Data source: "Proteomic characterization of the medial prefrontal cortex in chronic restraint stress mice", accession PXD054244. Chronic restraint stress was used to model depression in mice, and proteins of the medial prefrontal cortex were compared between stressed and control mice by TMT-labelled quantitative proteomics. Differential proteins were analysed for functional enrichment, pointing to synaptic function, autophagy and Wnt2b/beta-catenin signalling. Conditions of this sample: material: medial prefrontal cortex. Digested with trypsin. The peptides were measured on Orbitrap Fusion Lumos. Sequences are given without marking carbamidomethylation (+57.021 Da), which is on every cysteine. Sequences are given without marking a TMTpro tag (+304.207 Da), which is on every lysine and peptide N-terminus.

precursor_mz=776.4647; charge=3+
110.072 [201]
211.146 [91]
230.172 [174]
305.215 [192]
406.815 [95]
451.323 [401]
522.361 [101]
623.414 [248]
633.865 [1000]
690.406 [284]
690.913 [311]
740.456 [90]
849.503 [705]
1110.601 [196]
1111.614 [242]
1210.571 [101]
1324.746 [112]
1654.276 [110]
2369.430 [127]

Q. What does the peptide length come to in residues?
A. 13 residues.

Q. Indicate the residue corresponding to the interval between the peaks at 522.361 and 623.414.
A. It works out to 101.053, which fits threonine (T) (residue mass 101.048).

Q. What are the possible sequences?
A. GKELDDLVPETAK (confidence 0.99)

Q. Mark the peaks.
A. 305.215 = tag ion | 451.323 = y1 | 522.361 = y2 | 623.414 = y3 | 633.865 = b6++ | 690.406 = b7++ | 690.913 = b7++ 13C | 849.503 = y5

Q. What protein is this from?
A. SWI/SNF related, matrix associated, actin dependent regulator of chromatin, subfamily c, member 2 (Smarcc2, Q3UID0), residues 564 to 576.

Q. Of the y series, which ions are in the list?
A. y1, y2, y3 and y5.